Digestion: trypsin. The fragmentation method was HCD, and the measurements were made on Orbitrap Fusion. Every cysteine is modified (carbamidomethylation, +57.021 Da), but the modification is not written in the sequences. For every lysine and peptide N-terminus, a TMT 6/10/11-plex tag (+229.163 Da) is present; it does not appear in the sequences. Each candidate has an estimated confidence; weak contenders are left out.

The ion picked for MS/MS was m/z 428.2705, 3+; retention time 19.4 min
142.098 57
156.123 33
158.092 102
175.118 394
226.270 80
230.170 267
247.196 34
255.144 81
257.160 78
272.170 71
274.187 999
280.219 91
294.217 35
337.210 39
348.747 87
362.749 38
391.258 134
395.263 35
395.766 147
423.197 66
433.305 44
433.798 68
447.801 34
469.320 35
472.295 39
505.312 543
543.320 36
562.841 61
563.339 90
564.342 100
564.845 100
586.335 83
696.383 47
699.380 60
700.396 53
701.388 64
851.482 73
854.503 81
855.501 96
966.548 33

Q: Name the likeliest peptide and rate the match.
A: KHGIDVR
Match probability: 99%

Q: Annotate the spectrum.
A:
175.12 → y1
274.19 → y2
696.38 → y6
294.22 → b1 2+
362.75 → b2 2+
391.26 → b3 2+
447.80 → b4 2+
505.31 → b5 2+
158.09 → y1-NH3
257.16 → y2-NH3
423.20 → internal-HGID
230.17 → whole tag

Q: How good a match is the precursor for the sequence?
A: -2.0 ppm, based on a calculated m/z of 428.2714.

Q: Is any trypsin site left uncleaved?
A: The enzyme failed to cut after K1, giving a count of 1.

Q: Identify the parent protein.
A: Mth938 domain-containing protein (AAMDC, Q9H7C9), residues 87 to 93.